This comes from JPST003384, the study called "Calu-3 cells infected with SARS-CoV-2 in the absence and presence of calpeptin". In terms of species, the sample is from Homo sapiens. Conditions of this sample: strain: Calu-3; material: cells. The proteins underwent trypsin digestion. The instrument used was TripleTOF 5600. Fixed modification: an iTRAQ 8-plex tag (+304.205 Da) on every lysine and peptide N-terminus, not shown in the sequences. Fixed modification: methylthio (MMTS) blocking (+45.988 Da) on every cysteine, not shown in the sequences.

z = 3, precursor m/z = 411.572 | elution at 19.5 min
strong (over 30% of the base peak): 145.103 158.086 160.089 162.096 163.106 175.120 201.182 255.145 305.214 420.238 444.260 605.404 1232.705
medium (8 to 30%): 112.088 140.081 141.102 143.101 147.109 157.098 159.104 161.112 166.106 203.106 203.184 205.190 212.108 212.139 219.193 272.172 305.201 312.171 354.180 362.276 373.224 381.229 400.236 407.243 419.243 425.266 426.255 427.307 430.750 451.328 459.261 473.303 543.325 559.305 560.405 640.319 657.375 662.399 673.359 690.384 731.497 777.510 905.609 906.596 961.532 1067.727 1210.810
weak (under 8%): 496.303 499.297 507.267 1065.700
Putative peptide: DRNVATPR
Est. probability: 99%
Alternative assignments: -
Mods: only the fixed ones | Calculated monoisotopic mass: 1231.6940 Da | Matched intensity: 38% | Backbone bonds with an ion: 7 of 7 | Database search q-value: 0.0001 | Residues the ladder does not order: none
Fragment matches:
y1 +R 175.120
y2 +P 272.172
y3 +T 373.224
y4 +A 444.260
y5 +V 543.325
y6 +N 657.375
y7++ +R 407.243
b1 +D 420.238
b3 +RN 690.384
b5++ +VA 430.750
b6 +T 961.532
y2-NH3 255.145
b2-NH3 559.305
b3-NH3 673.359
a3 662.399
parent 1232.705
Imm-R-NH3 112.088
intact tag 305.214